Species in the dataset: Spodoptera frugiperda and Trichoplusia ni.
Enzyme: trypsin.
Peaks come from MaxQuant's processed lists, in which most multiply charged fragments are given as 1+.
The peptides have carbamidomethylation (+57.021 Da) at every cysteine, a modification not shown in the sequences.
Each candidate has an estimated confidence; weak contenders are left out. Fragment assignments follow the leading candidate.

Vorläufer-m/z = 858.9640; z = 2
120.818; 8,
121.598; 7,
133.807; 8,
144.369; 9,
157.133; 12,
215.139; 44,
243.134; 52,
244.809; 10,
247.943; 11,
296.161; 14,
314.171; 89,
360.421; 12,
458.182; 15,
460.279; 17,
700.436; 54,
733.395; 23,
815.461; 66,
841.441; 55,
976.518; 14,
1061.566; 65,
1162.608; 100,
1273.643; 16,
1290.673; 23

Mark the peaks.
215.139	a2
243.134	b2
296.161	b3-H2O
314.171	b3
460.279	y4
733.395	y6
1061.566	y9
1162.608	y10
1273.643	y11-NH3
1290.673	y11

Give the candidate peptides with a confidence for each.
1) ELALQTSQICIELAK, 0.99

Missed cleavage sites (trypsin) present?
Zero.

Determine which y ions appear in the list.
y4, y6, y9, y10 and y11.

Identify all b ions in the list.
b2 and b3.